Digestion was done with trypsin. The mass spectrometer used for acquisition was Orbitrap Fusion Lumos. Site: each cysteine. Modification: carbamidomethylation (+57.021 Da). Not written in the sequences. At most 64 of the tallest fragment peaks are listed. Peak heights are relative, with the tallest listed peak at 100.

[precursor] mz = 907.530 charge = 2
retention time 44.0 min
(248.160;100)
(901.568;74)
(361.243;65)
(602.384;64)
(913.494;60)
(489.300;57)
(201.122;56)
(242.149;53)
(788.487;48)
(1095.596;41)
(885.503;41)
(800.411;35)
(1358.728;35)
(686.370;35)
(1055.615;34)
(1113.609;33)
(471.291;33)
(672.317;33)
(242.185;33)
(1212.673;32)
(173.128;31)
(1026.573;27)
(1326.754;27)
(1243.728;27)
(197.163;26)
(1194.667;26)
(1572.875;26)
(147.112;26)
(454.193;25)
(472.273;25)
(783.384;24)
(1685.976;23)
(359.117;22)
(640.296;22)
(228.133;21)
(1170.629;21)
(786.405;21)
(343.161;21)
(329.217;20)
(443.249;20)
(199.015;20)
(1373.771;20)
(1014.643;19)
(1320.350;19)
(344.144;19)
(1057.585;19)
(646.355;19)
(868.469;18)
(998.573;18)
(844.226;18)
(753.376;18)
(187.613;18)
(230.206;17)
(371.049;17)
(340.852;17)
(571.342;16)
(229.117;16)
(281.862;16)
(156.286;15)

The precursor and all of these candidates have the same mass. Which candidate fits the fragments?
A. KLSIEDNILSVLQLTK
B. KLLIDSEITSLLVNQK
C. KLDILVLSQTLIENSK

A

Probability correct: 0.99
Labelled peaks:
147.112	y1
173.128	int(LS-CO)
201.122	int(LS)
228.133	int(NI)
242.149	int(LQ)
242.185	b2
248.160	y2
329.217	b3
343.161	int(DNI)
359.117	int(EDN)
361.243	y3
443.249	int(LSIE)
471.291	y4-H2O
472.273	y4-NH3
489.300	y4
571.342	b5
602.384	y5
686.370	b6
783.384	b7-NH3
788.487	y7
800.411	b7
885.503	a8
901.568	y8
913.494	b8
1014.643	y9
1026.573	b9
1095.596	b10-H2O
1113.609	b10
1194.667	b11-H2O
1212.673	b11
1243.728	y11
1572.875	y14